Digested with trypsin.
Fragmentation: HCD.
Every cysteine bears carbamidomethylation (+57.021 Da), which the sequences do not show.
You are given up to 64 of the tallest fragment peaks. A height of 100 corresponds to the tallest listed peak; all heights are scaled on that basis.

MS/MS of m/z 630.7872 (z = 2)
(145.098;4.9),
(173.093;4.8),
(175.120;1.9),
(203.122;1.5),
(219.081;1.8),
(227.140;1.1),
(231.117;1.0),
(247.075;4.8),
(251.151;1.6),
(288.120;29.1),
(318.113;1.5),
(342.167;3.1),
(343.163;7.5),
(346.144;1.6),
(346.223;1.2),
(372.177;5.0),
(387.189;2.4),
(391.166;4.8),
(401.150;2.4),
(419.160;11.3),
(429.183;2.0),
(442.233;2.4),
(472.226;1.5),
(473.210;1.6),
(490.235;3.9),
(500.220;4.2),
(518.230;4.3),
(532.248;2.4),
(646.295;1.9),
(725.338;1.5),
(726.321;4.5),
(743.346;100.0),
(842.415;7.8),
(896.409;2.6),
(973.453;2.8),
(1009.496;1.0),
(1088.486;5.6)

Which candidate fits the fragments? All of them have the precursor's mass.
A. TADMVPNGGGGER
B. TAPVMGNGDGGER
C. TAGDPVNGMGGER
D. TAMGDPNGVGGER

Answer: A

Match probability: 99%
Peak identities: {"743.35": "y(8)+", "288.12": "b(3)+", "419.16": "b(4)+", "842.42": "y(9)+", "1088.49": "y(11)+", "372.18": "y(8)++", "145.10": "a(2)+", "247.08": "int DM", "173.09": "b(2)+", "391.17": "a(4)+", "726.32": "y(8)-NH3+", "518.23": "b(5)+", "500.22": "b(5)-H2O+", "490.24": "a(5)+", "973.45": "y(10)+", "401.15": "b(4)-H2O+", "532.25": "y(6)+", "646.30": "y(7)+", "175.12": "y(1)+", "219.08": "int DM-CO", "346.14": "int DMV", "318.11": "int ADM", "203.12": "int MV-CO", "725.34": "y(8)-H2O+", "231.12": "int MV"}